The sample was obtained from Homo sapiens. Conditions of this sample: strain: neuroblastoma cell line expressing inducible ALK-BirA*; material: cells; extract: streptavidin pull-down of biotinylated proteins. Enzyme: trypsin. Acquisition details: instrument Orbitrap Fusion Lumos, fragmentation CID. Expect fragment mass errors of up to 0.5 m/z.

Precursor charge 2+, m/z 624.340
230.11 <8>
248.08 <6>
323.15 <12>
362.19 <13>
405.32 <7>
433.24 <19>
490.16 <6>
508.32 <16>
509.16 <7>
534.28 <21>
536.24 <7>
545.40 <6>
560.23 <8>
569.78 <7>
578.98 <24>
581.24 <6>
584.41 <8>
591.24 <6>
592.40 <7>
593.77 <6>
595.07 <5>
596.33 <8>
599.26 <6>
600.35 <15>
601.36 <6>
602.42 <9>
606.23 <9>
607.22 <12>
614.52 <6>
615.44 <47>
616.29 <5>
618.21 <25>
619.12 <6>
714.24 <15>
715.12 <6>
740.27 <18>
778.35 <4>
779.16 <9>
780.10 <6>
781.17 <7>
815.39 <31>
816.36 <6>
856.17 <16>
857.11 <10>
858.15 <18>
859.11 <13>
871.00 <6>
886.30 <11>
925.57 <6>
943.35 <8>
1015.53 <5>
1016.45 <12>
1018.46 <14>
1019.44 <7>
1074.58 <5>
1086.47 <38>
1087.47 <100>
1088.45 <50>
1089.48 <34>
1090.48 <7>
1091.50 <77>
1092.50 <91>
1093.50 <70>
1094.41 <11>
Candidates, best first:
* (tmtpro)-GATGC(mmts)GK(tmtpro) (prob. 0.90)
Monoisotopic mass: 1246.6659 Da
Share of listed intensity explained: 21%
Bond coverage: 5 of 6
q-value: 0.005
Taxon: Homo sapiens
Order not fixed by the main ion series: G6-K7
Labelled peaks: 508.32 is y2 | 714.24 is y4 | 815.39 is y5 | 886.30 is y6 | 362.19 is b1 | 433.24 is b2 | 534.28 is b3 | 591.24 is b4 | 740.27 is b5 | 405.32 is a2 | 615.44 is precursor-H2O++ | 509.16 is y2 isotope | 715.12 is y4 isotope | 816.36 is y5 isotope